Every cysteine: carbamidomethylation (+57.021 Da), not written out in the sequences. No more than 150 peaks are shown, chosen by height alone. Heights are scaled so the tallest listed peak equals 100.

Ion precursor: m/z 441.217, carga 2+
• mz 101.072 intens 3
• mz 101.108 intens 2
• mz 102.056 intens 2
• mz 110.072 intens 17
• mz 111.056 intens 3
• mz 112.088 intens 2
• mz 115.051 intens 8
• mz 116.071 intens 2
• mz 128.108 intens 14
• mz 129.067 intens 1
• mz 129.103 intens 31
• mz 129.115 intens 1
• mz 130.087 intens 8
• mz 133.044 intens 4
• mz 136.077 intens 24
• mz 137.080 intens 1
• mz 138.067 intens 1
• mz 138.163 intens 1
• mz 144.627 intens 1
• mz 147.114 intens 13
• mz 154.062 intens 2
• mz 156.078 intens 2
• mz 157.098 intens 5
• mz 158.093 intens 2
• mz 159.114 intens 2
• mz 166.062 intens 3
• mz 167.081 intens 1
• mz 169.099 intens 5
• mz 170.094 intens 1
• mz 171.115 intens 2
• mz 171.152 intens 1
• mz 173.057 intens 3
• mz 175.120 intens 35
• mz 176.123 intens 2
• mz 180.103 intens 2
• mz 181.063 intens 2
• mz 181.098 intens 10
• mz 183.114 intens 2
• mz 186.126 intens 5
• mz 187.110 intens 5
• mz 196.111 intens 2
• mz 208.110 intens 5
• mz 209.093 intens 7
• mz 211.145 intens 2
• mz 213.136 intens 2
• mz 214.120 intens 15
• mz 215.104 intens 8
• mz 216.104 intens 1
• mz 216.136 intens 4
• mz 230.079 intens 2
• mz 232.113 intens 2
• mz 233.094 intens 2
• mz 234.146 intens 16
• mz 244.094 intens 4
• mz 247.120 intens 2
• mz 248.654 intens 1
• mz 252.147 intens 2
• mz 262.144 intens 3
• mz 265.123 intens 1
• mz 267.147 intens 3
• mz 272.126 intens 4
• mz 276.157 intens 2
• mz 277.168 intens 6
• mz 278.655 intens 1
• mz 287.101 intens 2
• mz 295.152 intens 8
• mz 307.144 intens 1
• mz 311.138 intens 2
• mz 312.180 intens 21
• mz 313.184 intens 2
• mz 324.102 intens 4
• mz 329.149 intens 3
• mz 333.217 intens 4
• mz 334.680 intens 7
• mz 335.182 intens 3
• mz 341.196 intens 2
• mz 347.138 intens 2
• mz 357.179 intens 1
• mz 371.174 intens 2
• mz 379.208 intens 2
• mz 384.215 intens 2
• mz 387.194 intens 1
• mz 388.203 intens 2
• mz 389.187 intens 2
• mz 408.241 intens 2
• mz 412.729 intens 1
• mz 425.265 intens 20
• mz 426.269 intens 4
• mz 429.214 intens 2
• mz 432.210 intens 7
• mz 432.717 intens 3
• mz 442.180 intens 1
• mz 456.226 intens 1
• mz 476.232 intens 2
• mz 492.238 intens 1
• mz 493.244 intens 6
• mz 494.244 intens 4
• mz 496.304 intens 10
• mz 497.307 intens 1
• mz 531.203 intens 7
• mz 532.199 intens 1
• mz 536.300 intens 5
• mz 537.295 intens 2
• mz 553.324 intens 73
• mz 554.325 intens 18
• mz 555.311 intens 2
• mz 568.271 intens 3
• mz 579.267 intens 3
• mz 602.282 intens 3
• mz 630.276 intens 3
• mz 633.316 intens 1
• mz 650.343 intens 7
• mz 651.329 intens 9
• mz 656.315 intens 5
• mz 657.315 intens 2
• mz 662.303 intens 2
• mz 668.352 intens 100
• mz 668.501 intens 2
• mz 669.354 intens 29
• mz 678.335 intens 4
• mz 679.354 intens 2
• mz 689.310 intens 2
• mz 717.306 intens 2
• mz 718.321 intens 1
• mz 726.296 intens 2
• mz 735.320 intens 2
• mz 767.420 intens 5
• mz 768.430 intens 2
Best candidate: QPYCVSK
Assignment confidence: 0.99
Modified residues: only the fixed ones
Monoisotopic mass: 880.4113 Da
Explained intensity: 21%
Backbone bonds with an ion: 5 of 6
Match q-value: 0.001
Observed mass: 880.419 Da
Identified fragments: 129.103 (y(1)-18) | 136.077 (imm. Y) | 234.146 (y(2)) | 147.114 (y(1)) | 130.087 (y(1)-17) | 209.093 (b(2)-17) | 432.210 (prec-18^2) | 531.203 (b(4)-18) | 493.244 (y(4)) | 656.315 (y(5)) | 208.110 (b(2)-18) | 333.217 (y(3)) | 133.044 (imm. C(cam)) | 494.244 (y(4)+i) | 216.136 (y(2)-18) | 630.276 (b(5)-18) | 101.072 (a(1)) | 657.315 (y(5)+i) | 717.306 (b(6)-18) | 371.174 (b(3)-18) | 101.108 (imm. K) | 389.187 (b(3)) | 735.320 (b(6)) | 137.080 (imm. Y+i) | 532.199 (b(4)-17)

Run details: Taxonomy: Bombyx mori. Experimental condition: material: whole animal; time: egg, freshly laid (white); stage: egg. Enzyme: trypsin. The measurements used Orbitrap Exploris 480 as the mass spectrometer and HCD for fragmentation.